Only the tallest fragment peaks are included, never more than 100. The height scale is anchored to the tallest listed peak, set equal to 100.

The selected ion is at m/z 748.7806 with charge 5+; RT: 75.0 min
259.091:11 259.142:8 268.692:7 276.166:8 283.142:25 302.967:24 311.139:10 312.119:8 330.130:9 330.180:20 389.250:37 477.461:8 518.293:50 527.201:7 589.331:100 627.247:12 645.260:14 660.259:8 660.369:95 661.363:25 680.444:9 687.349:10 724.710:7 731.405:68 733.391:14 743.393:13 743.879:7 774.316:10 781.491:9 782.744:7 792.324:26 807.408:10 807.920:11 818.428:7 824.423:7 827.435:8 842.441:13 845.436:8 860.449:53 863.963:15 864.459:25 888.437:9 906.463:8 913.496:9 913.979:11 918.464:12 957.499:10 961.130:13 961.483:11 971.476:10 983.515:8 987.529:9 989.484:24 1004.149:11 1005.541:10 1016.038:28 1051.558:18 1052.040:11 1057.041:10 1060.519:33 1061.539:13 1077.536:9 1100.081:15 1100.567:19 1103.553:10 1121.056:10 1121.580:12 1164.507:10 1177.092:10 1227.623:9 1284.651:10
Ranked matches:
1. LSFYETGEIPRKNLDVMKEAMVQAEEAAAEITR	90%
Error: +1.8 ppm; Share of listed intensity explained: 49%; Bond coverage: 10 of 32; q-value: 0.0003; Measured neutral mass: 3738.867 Da; Order not fixed by the main ion series: L1-K18, E19-Q23, T32-R33
Identified fragments: 589.33 is y5, 660.37 is y6, 731.41 is y7, 860.45 is y8, 518.29 is y4, 389.25 is y3, 1060.52 is y10, 283.14 is int. FY-CO, 989.48 is y9, 330.18 is b3-H2O, 842.44 is y8-H2O, 1061.54 is b18^2+, 259.09 is int. EE, 311.14 is int. FY, 971.48 is y9-H2O, 330.13 is int. AEE, 312.12 is int. AEE-H2O, 276.17 is y2, 259.14 is y2-NH3

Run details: Organism(s): Homo sapiens. Sample details: strain: HEK293; material: cells; extract: FLAG immunoprecipitation. Digestion of the proteins employed trypsin. Run on Q Exactive HF, fragmented with HCD.